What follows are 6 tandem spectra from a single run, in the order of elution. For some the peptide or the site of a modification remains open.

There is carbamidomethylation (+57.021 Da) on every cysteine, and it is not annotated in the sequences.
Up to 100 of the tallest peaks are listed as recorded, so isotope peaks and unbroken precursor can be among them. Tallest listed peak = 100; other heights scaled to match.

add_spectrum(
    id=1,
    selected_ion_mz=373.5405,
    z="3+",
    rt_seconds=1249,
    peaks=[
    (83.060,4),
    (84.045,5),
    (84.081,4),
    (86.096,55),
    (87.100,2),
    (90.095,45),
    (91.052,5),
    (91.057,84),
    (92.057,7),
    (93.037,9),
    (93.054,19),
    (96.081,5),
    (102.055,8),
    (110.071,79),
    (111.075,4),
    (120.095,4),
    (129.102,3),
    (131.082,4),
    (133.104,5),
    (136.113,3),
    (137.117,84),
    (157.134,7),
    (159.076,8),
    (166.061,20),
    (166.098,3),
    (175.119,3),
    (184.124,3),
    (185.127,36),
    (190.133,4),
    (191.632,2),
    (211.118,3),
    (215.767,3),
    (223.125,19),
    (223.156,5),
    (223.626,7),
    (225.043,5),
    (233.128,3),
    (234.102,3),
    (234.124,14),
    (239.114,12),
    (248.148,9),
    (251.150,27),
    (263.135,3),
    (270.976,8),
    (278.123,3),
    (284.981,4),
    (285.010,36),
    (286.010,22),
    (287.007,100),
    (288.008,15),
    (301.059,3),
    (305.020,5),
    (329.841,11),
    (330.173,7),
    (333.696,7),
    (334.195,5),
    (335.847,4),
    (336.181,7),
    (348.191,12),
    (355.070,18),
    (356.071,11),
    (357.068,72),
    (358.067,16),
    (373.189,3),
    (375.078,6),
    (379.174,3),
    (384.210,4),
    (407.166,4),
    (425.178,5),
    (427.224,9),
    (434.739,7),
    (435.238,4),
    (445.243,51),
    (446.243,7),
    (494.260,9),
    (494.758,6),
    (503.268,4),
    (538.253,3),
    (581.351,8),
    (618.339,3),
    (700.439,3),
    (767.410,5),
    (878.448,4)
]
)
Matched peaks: imm. E-H2O 84.045; imm. L/I 86.096; imm. L/I iso1 87.100; imm. E 102.055; imm. H 110.071; imm. H iso1 111.075; y1 185.127; y3^2 223.125; a2 223.156; y3^2 iso1 223.626; b2 251.150; y8^3 335.847; y2 348.191; y6^2 384.210; internal HTGE 425.178; y7^2 434.739; y7^2 iso1 435.238; y3 445.243; y3 iso1 446.243; y8-H2O^2 494.260; y8-H2O^2 iso1 494.758; y8^2 503.268; y4 581.351; y6 767.410
Proposed sequence: IHTGEK[Label:13C(6)15N(2)]PYR[Label:13C(6)15N(4)] - near certain
Error: -0.2 ppm | Order taken from the database: G4-E5

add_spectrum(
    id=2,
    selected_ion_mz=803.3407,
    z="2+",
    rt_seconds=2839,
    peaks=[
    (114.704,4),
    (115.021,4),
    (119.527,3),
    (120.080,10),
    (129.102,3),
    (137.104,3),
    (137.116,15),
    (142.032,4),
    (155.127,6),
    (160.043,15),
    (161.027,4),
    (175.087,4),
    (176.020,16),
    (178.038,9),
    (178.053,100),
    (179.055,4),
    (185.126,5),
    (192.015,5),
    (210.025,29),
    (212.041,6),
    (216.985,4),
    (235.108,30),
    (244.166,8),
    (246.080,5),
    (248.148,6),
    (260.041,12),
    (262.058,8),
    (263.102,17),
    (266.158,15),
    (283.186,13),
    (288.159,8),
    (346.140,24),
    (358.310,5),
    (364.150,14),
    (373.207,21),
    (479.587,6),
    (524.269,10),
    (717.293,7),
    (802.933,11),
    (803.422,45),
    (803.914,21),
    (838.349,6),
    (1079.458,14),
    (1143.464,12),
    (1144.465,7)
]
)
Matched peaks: imm. F 120.080; y1-H2O 137.116; y1 155.127; a2 235.108; b2 263.102; y2-NH3 266.158; y2 283.186; b3-H2O 346.140; b3 364.150; y10-CH4SO 1079.458; y10 1143.464; b11-CH4SO 1144.465
Proposed sequence: DFTVSAM[Oxidation]HGDMDQK[Label:13C(6)15N(2)] - toss-up; else DFTVSAMHGDM[Oxidation]DQK[Label:13C(6)15N(2)] - long shot
From protein: Eukaryotic initiation factor 4A-I (EIF4A1, P60842) | Species: Homo sapiens

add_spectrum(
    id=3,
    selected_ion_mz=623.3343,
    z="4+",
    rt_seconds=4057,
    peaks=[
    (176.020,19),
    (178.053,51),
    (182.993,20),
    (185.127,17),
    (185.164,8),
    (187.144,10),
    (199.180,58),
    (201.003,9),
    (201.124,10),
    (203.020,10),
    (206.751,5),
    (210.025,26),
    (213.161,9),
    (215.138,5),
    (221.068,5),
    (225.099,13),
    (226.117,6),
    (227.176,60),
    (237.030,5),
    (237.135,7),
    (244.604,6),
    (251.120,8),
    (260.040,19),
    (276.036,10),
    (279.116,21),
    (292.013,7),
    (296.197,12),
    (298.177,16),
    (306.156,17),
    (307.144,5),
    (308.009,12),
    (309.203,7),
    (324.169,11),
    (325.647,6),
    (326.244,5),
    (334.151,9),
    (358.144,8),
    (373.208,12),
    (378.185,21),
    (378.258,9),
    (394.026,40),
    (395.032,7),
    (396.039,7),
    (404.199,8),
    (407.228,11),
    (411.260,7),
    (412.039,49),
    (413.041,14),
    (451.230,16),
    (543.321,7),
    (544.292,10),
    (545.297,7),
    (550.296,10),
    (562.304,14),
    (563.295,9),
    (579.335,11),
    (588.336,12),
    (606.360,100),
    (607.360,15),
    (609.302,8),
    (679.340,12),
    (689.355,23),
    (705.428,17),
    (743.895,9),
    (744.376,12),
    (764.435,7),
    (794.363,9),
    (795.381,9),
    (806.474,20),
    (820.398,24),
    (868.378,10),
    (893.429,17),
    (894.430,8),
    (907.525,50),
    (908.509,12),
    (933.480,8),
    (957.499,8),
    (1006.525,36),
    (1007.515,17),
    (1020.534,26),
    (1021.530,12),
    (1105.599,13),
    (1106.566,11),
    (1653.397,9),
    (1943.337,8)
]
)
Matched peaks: y1 185.127; y3^2 226.117; b7-H2O^2 373.208; b3 378.258; y3 451.230; y9-H2O^2 544.292; y4 550.296; b5-NH3 562.304; b5 579.335; y5 679.340; y6 794.363; y7 893.429; y7 iso1 894.430; y8 1006.525; b19^2 1020.534; y9 1105.599
Proposed sequence: K[Label:13C(6)15N(2)]LQSNPSLEGVSHVIVDEVHER[Label:13C(6)15N(4)] - very likely
Error: +3.5 ppm | From protein: ATP-dependent RNA helicase DHX30 (DHX30, Q7L2E3) | Species: Homo sapiens | Order taken from the database: K1-Q3, S4-N5, P6-H13, H20-E21

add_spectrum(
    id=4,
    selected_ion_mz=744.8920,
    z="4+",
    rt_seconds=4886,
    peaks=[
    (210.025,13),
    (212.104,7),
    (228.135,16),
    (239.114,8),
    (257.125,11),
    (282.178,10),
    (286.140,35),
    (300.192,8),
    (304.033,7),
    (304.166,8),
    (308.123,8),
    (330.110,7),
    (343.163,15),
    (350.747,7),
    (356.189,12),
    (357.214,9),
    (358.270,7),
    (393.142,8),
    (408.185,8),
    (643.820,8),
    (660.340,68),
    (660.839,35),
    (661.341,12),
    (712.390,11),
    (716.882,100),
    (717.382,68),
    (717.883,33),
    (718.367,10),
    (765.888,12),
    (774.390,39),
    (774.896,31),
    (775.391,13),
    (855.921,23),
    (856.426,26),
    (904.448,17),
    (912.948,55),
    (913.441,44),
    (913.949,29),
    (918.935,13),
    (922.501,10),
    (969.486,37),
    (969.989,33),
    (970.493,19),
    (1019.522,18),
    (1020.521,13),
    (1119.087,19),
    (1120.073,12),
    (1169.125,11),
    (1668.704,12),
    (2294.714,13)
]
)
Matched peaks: internal VQ 228.135; internal QQ 257.125; b3 286.140; internal VSL 300.192; internal DVQ 343.163; internal NYD 393.142; y10^2 660.340; y10^2 iso1 660.839; y10^2 iso2 661.341; y5 712.390; y11^2 716.882; y11^2 iso1 717.382; y11^2 iso2 717.883; y12-NH3^2 765.888; y12^2 774.390; y12^2 iso1 774.896; y12^2 iso2 775.391; y13^2 855.921; y13^2 iso1 856.426; y14-NH3^2 904.448; y14^2 912.948; b9-H2O 922.501; y15^2 969.486; y15^2 iso1 969.989; y15^2 iso2 970.493; y18^2 1119.087
Proposed sequence: GIDVQQVSLVINYDLPTNR[Label:13C(6)15N(4)]ENYIHR[Label:13C(6)15N(4)] - very likely
Error: +0.7 ppm | Order taken from the database: G1-D3, V4-V7, S8-V10, P16-E20, N21-R25

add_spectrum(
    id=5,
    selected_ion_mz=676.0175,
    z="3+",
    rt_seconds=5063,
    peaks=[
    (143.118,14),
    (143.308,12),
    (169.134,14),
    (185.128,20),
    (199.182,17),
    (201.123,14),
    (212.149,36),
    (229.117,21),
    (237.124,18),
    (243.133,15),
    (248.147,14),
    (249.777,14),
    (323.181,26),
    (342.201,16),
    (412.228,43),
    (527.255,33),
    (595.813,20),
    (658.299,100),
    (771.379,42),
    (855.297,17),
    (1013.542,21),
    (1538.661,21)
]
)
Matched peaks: internal VT 201.123; y2 212.149; internal EV 229.117; internal EL 243.133; b2-H2O 248.147; y3-H2O 323.181; internal VEL 342.201; y4 412.228; y5 527.255; y6 658.299; y7 771.379; b9 1013.542
Proposed sequence: EK[Label:13C(6)15N(2)]VGEVTYVELLMDAEGK[Label:13C(6)15N(2)] - very likely
Error: -0.2 ppm | From protein: Heterogeneous nuclear ribonucleoprotein M (HNRNPM, P52272) | Species: Homo sapiens | Order taken from the database: E1-V9, E10-L11, A15-E16, G17-K18

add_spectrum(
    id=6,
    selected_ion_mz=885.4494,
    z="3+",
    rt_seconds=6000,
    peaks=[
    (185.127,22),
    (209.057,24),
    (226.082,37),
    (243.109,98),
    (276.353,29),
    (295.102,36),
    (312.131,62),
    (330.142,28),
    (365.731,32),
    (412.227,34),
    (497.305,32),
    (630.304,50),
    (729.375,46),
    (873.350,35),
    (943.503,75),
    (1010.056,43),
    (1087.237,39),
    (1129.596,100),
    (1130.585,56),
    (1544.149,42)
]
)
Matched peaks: y1 185.127; b2-NH3 226.082; b2 243.109; b3-H2O 312.131; b3 330.142; y5 630.304; y6 729.375; y8 943.503; y9 1129.596
Proposed sequence: NQSFCPTVNLDK[Label:13C(6)15N(2)]LWTLVSEQTR[Label:13C(6)15N(4)] - very likely
Error: -1.0 ppm | From protein: Large ribosomal subunit protein uL15 (RPL27A, P46776) | Species: Homo sapiens | Order taken from the database: N1-Q2, F4-L13, T15-L16, S18-T21

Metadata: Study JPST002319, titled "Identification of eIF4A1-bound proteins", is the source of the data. Species: Homo sapiens. Sample details: strain: HEK293; material: cells; extract: streptavidin pulldown; silac mix: light naive cells vs heavy SBP-tagged eIF4A1-expressing cells. Digestion was done with trypsin. Tandem mass spectra were obtained on Q Exactive.